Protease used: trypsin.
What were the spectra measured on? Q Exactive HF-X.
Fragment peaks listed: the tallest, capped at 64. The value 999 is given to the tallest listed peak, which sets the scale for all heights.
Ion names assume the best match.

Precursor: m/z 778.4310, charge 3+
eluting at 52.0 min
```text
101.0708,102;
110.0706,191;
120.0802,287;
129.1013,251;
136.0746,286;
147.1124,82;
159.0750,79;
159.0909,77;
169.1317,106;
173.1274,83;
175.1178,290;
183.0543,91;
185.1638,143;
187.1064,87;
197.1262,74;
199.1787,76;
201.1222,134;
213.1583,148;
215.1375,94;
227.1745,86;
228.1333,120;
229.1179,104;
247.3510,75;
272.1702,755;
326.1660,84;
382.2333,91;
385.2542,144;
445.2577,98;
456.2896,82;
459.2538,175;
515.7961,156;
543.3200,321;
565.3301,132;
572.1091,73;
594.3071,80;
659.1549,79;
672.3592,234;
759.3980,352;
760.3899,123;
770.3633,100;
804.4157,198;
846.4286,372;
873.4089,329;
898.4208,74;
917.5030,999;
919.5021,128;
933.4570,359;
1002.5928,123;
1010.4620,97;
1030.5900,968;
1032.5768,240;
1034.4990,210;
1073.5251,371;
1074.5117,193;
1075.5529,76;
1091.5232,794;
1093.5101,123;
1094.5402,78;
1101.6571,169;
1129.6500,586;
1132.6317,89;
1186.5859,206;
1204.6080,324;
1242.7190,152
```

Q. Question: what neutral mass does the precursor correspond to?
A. The calculation (m/z − 1.00728) × 3 returns 2332.271 Da.

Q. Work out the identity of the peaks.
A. 175.12 = y1, 272.17 = y2, 385.25 = y3, 456.29 = y4, 543.32 = y5, 672.36 = y6, 759.40 = y7, 846.43 = y8, 933.46 = y9, 1034.50 = y10, 1091.52 = y11, 1204.61 = y12, 804.42 = b6, 917.50 = b7, 459.25 = b7^2, 1030.59 = b8, 515.80 = b8^2, 1129.65 = b9, 565.33 = b9^2, 1073.53 = y11-H2O, 1186.59 = y12-H2O, 1002.59 = a8, 1101.66 = a9, 159.08 = int(GT), 185.16 = int(IV-CO), 199.18 = int(LL-CO), 213.16 = int(IV), 227.17 = int(LL), 136.07 = imm(Y)

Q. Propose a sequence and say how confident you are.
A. {"YIREELLIVLGTSSSESALPR": "99%"}

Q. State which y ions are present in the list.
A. y1, y2, y3, y4, y5, y6, y7, y8, y9, y10, y11 and y12.